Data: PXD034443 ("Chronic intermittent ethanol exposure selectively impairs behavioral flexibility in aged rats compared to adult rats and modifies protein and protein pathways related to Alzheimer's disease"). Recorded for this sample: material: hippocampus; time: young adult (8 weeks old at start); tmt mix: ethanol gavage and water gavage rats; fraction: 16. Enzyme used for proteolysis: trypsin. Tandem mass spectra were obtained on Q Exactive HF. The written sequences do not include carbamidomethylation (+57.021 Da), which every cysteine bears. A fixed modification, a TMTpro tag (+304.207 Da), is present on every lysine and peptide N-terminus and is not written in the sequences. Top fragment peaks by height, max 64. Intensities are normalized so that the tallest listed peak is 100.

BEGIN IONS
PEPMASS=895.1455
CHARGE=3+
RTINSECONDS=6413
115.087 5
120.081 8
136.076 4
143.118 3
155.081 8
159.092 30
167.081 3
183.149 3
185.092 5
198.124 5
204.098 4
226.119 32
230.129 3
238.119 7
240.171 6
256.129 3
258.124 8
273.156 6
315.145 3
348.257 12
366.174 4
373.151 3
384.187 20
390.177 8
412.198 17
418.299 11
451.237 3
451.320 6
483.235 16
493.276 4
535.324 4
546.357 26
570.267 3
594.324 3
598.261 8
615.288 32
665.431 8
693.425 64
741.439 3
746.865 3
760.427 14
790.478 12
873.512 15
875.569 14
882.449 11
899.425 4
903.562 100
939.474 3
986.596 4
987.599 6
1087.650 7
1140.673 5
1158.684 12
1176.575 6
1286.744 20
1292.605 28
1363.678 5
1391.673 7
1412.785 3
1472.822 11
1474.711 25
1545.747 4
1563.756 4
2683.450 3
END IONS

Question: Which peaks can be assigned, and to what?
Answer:
204.098 → y2 +AN
390.177 → y3 +W
615.288 → y5 +PQ
882.449 → y8 +PGI
418.299 → b1 +L
546.357 → b2 +Q
693.425 → b3 +F
790.478 → b4 +P
903.562 → b5 +L
1087.650 → b7 +PS
1158.684 → b8 +A
1286.744 → b9 +Q
1472.822 → b10 +W
373.151 → y3-NH3
598.261 → y5-NH3
1140.673 → b8-H2O
665.431 → a3
875.569 → a5
155.081 → internal PG
167.081 → internal PS-H2O
185.092 → internal PS
198.124 → internal PQ-CO
226.119 → internal PQ
230.129 → internal WA-CO
238.119 → internal PSA-H2O
256.129 → internal PSA
258.124 → internal WA
315.145 → internal QW
384.187 → internal PSAQ
412.198 → internal PQW
483.235 → internal PQWA
493.276 → internal PGIPQ
570.267 → internal PSAQW
594.324 → internal PLPSAQ
120.081 → imm F
159.092 → imm W

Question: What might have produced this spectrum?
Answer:
1) LQFPLPSAQWSLEPGIPQWAN: 99%

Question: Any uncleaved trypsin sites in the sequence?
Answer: No site was missed.

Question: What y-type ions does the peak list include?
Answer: y2, y3, y5 and y8.

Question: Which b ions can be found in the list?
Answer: b1, b2, b3, b4, b5, b7, b8, b9 and b10.